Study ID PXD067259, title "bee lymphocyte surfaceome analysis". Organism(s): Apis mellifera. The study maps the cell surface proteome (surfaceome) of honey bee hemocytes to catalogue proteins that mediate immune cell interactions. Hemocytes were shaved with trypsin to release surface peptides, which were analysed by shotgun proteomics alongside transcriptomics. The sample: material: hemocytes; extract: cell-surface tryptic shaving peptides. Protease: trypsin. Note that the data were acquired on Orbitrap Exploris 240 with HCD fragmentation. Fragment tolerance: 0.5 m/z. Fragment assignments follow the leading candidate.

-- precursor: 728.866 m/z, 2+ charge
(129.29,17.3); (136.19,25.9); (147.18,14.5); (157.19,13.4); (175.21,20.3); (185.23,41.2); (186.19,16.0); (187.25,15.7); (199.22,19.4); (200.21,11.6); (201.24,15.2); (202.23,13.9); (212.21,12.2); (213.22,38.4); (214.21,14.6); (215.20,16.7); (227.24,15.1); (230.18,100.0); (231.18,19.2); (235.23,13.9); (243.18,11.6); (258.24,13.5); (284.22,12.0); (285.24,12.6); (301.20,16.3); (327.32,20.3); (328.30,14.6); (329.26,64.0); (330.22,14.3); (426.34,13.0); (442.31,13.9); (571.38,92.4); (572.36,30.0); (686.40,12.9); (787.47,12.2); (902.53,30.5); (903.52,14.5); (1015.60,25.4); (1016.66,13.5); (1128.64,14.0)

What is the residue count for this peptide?
Peptide length = 13 residues.

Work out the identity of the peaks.
175.21 y1, 571.38 y5, 686.40 y6, 902.53 y8, 1015.60 y9, 1128.64 y10, 230.18 b2, 329.26 b3, 442.31 b4, 157.19 y1-H2O, 327.32 y3-H2O, 212.21 b2-H2O, 213.22 b2-NH3, 301.20 a3, 572.36 y5 isotope, 903.52 y8 isotope, 1016.66 y9 isotope

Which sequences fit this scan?
DNVLITDDPEVAR - very high

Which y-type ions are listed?
y1, y5, y6, y8, y9 and y10.